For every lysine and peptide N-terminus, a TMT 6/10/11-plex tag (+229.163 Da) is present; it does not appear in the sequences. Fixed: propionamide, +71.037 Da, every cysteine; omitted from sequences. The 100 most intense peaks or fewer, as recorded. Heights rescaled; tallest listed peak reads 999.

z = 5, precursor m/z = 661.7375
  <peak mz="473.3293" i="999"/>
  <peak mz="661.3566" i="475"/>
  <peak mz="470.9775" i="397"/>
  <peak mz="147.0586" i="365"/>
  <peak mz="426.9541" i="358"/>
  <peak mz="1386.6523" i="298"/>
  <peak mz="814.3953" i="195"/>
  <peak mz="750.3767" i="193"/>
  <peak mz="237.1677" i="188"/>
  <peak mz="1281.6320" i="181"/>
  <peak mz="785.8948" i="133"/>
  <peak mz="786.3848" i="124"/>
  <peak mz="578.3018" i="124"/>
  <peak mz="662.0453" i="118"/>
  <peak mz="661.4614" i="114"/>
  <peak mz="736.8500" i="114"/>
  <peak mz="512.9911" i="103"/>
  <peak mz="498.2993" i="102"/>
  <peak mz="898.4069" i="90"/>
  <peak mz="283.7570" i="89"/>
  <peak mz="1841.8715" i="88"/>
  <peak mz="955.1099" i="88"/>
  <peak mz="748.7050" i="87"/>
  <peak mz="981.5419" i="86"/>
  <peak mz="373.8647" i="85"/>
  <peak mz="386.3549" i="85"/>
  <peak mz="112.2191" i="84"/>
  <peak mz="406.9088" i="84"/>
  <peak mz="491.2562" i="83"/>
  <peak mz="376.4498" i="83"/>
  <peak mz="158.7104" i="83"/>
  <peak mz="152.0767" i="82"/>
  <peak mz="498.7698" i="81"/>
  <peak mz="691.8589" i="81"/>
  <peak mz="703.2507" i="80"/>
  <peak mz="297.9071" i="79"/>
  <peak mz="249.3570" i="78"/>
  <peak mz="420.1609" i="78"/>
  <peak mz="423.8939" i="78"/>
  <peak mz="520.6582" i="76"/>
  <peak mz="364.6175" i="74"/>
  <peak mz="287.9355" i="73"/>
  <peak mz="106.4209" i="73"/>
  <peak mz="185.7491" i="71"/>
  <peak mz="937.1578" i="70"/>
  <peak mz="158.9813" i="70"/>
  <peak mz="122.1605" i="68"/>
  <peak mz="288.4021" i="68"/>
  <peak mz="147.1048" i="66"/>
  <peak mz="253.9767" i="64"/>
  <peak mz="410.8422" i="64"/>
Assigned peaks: 473.3293 [y2]; 237.1677 [y2++]; 981.5419 [b7]; 578.3018 [b8++]; 1386.6523 [b10]; 750.3767 [b11++]; 785.8948 [b12++]; 814.3953 [b13++]
Proposed peptide: AIHMALDCCGIAGPLEQFISDTCPK (fairly confident, 90%)
Mods: only the fixed ones; Formula: C138[13C]8H236N34[15N]2O42S4; Calculated mass: 3303.6530 Da; Share of listed intensity explained: 31%; Backbone bonds with an ion: 7 of 24; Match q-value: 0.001; Order taken from the database: A1-D7, C9-G10, P14-C23, P24-K25

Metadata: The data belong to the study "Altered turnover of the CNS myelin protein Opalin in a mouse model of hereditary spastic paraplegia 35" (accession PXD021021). In terms of species, the sample is from Mus musculus. Experimental condition: material: brain myelin; mixed conditions: wild type and FA2H knockout at 6, 13 and 17 months. The proteins had been digested by trypsin. Instrument = LTQ Orbitrap Velos. Fragment m/z values are singly charged equivalents where a charge could be assigned, and as recorded otherwise.